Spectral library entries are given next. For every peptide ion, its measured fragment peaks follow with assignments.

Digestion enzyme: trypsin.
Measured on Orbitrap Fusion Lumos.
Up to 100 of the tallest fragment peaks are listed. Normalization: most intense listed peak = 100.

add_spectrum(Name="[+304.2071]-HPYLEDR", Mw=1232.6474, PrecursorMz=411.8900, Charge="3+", peaks=[(110.071, 18, "immonium H"), (175.119, 44, "y1"), (207.643, 44), (221.640, 12, "b1++"), (226.825, 10), (233.128, 45, "int PY-CO"), (248.193, 7), (249.159, 6), (261.123, 14, "int PY"), (270.166, 5, "b2++"), (273.119, 7, "y2-NH3"), (290.146, 29, "y2"), (305.214, 26, "whole tag"), (337.701, 22), (351.698, 3, "b3++"), (374.207, 4, "int PYL"), (384.150, 5), (388.275, 4), (396.697, 15, "y6++"), (414.278, 69, "a1"), (419.188, 20, "y3"), (434.256, 8), (435.260, 8), (442.273, 90, "b1"), (503.250, 2, "int PYLE"), (515.245, 4, "y4-NH3"), (532.272, 82, "y4"), (533.325, 3), (534.327, 7), (535.331, 7), (547.340, 3), (548.345, 4), (549.346, 6), (661.390, 42), (664.397, 11), (665.401, 42), (667.407, 29), (695.335, 100, "y5"), (705.318, 1), (745.330, 1), (774.376, 1, "y6-H2O"), (775.361, 2, "y6-NH3"), (792.387, 49, "y6")])
Estimated confidence: 0.99